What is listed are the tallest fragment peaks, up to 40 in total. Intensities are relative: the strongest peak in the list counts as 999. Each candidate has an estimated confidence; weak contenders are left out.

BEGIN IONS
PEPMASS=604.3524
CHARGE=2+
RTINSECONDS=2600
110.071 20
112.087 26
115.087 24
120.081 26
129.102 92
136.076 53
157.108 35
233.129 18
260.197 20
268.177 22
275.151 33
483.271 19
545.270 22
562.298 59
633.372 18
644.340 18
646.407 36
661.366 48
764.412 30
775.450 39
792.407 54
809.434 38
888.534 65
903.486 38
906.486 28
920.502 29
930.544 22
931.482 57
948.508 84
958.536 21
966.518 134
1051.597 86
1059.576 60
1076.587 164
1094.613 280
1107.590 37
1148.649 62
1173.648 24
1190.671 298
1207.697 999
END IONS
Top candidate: RYLEVMRKL [0.99]
Molecular formula: C54H94N16O13S
Precursor error: -0.4 ppm
Intensity explained: 55%
Cleavages seen: 7 of 8
From protein: Serine/threonine-protein phosphatase 2A activator (PTPA, Q15257)
Protein positions: 222-230
Measured neutral mass: 1206.690 Da
Stretches of unproven order: K8-L9
Annotation:
112.087 immonium R-NH3
136.076 immonium Y
260.197 y2
545.270 b4-NH3
562.298 b4
633.372 a5
644.340 b5-NH3
646.407 y5
661.366 b5
764.412 a6
775.450 y6
792.407 b6
888.534 y7
931.482 b7-NH3
948.508 b7
1051.597 y8
1059.576 b8-NH3
1207.697 parent

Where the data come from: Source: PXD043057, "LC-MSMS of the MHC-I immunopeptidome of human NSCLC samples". The sample originates from Homo sapiens. Conditions of this sample: material: lung tumor tissue; clinical group: non-small cell lung carcinoma; extract: MHC class I immunoprecipitation (W6/32), eluted peptides. Note that the peptides were measured with no protease digestion. Instrument: orbitrap.